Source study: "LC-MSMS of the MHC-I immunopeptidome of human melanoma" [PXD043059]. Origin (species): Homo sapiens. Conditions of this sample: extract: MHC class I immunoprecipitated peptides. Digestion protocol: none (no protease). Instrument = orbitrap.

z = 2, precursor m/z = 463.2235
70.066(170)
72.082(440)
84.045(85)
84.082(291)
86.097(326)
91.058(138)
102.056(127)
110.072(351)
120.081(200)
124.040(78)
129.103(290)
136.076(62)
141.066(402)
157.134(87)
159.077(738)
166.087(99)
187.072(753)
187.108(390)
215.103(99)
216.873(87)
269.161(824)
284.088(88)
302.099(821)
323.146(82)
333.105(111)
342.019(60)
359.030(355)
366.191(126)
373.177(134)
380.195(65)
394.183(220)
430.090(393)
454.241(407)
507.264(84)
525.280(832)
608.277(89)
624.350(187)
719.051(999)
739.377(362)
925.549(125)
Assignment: GEDVAGQHI [confident, 99%]
Modified residues: none
Share of listed intensity explained: 62%
Protein's organism: Homo sapiens
Neutral mass: 924.432 Da
Labelled peaks:
70.066(170) "?"
72.082(440) "V immonium"
84.045(85) "E-H2O immonium"
84.082(291) "?"
86.097(326) "L/I immonium"
91.058(138) "?"
102.056(127) "E immonium"
110.072(351) "H immonium"
120.081(200) "?"
124.040(78) "?"
129.103(290) "?"
136.076(62) "?"
141.066(402) "?"
157.134(87) "?"
159.077(738) "a2"
166.087(99) "?"
187.072(753) "b2"
187.108(390) "internal-DV-CO"
215.103(99) "internal-DV"
216.873(87) "?"
269.161(824) "y2"
284.088(88) "b3-H2O"
302.099(821) "b3"
323.146(82) "internal-GQH"
333.105(111) "?"
342.019(60) "?"
359.030(355) "?"
366.191(126) "?"
373.177(134) "?"
380.195(65) "y3-NH3"
394.183(220) "internal-AGQH"
430.090(393) "?"
454.241(407) "y4"
507.264(84) "?"
525.280(832) "y5"
608.277(89) "?"
624.350(187) "y6"
719.051(999) "?"
739.377(362) "y7"
925.549(125) "?"